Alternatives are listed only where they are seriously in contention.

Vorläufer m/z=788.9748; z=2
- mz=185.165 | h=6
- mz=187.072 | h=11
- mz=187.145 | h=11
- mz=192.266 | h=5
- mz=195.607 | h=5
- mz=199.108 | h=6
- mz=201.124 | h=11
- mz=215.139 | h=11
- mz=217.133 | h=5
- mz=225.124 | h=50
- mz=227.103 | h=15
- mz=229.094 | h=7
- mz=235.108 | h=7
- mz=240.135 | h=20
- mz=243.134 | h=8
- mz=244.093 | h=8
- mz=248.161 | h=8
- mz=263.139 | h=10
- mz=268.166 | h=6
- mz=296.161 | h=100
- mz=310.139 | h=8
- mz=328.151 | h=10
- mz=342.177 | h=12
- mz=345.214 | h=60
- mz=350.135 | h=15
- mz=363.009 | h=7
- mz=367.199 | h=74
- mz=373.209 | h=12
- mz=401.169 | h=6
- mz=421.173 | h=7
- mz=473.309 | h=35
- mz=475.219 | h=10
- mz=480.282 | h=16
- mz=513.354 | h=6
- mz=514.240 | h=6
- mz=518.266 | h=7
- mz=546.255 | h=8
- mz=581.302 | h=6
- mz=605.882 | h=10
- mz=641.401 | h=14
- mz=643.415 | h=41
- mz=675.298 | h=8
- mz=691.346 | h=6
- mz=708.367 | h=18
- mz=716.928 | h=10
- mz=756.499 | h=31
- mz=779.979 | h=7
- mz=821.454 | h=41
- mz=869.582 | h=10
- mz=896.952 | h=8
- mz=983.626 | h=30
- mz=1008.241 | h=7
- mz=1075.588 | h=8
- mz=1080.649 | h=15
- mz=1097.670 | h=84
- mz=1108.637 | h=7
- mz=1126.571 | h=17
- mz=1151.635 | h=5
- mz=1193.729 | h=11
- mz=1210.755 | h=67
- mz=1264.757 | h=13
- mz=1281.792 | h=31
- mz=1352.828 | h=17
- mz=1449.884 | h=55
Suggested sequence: (+27.99)-VPAALNNLIGLKPTK
Certainty: highly likely
Formula: C72H125N19O20
Mass error: +0.1 ppm
Bonds covered: 12 of 14
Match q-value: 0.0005
Protein: Urea amidolyase (DUR1,2, P32528)
Protein positions: 188-202
Neutral mass: 1575.935 Da
Order not shown by the fragments: G10-L11, T14-K15
Annotated peaks: y2 (248.161), y3 (345.214), y4 (473.309), y6 (643.415), y7 (756.499), y8 (869.582), y9 (983.626), y10 (1097.670), y11 (1210.755), y11^2+ (605.882), y12 (1281.792), y12^2+ (641.401), y13 (1352.828), y14 (1449.884), b2 (225.124), b3 (296.161), b4 (367.199), b5 (480.282), b7 (708.367), b8 (821.454), y10-NH3 (1080.649), y11-NH3 (1193.729), y12-NH3 (1264.757), y14-NH3^2+ (716.928), b7-NH3 (691.346), a3 (268.166), int(PT) (199.108), int(NN) (229.094), int(PAA) (240.135), int(LNN) (342.177), int(PAALNN) (581.302)

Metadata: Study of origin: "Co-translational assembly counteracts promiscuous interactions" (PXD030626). The sample was sourced from Saccharomyces cerevisiae. Experimental condition: material: affinity pull-down eluate. The digesting enzyme was trypsin. Recorded on Orbitrap Fusion Lumos. The peak lists were processed by MaxQuant, which moves fragments of known charge to their 1+ m/z.